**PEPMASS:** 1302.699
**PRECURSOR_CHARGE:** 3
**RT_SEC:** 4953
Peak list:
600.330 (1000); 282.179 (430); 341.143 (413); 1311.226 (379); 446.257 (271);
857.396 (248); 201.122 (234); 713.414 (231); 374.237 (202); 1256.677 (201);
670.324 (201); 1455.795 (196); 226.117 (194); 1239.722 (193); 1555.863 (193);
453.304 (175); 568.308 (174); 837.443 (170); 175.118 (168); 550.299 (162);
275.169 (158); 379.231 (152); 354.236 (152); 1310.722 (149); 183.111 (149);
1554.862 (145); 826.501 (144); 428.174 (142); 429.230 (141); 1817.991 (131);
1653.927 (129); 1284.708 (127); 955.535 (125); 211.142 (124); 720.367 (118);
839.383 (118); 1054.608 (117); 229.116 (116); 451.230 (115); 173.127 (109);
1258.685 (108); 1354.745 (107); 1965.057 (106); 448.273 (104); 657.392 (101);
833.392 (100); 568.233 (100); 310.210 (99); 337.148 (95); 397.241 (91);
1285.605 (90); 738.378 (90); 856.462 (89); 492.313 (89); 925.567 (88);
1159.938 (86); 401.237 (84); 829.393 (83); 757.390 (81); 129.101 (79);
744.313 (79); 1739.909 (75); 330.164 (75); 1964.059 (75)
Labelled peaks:
- y1-H2O, 129.101
- a2, 173.127
- b2-H2O, 183.111
- b2, 201.122
- int. LP, 211.142
- int. PQ, 226.117
- int. VE, 229.116
- y3, 275.169
- b3-H2O, 282.179
- int. PLV, 310.210
- int. TVE, 330.164
- int. PQD, 341.143
- y4, 374.237
- int. PLVS, 397.241
- a4, 401.237
- int. PQDS, 428.174
- b4, 429.230
- y6, 600.330
- int. PLVSLF, 657.392
- y7, 713.414
- y8, 826.501
- y9, 925.567
- y10, 1054.608
- y12, 1239.722
- y24(2+), 1310.722
- y24(2+)+i, 1311.226
- y13, 1354.745
- y14, 1455.795
- y15, 1554.862
- y15+i, 1555.863
- y16, 1653.927
- y18, 1964.059
- y18+i, 1965.057
Leading candidate: VTVEPQDSGTSALPLVSLFFYVVTDGKEVLLPEVGAK via the M+1 peak
How sure: probable
Monoisotopic mass: 3904.0761 Da
Matched intensity: 60%
Protein: Mannosyl-oligosaccharide glucosidase (MOGS, Q13724)
Residues: 188-224
Precursor neutral mass: 3905.075 Da (M+1 peak)

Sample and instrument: Species sampled: Homo sapiens. The sample: clinical group: histologically normal; time: fetal; material: liver; extract: basic reversed-phase peptide fractionation; method: basic reversed-phase fractionation, LTQ Orbitrap Elite; fraction: 04. Peptides were produced with trypsin as the protease. Acquired with HCD fragmentation.